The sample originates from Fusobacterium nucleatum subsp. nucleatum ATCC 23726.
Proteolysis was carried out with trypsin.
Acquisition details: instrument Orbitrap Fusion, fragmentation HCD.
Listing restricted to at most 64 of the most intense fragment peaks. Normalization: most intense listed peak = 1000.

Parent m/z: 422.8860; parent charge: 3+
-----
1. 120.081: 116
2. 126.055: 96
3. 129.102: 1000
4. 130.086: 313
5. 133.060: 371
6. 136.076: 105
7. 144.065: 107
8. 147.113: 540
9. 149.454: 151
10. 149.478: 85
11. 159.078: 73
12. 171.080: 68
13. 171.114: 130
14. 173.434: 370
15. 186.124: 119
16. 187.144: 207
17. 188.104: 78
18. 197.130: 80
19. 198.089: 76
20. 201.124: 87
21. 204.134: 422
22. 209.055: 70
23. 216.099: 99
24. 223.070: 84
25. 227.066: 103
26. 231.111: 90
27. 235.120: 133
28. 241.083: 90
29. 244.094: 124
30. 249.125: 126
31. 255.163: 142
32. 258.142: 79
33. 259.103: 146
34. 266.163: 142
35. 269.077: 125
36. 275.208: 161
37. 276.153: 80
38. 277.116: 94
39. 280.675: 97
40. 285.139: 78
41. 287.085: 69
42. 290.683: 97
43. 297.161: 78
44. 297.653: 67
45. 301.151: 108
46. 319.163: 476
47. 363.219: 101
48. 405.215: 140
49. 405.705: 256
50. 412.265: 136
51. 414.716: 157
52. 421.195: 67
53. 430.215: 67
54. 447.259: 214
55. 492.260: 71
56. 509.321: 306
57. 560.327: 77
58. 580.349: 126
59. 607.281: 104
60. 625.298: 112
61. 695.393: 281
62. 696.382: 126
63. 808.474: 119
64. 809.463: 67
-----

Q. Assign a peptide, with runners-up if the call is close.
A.
* DQNTLDAPHKK | 99%

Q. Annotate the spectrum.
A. 147.113 [y1], 275.208 [y2], 412.265 [y3], 509.321 [y4], 255.163 [y4^2], 580.349 [y5], 290.683 [y5^2], 695.393 [y6], 808.474 [y7], 244.094 [b2], 129.102 [y1-H2O], 130.086 [y1-NH3], 227.066 [b2-NH3], 216.099 [a2]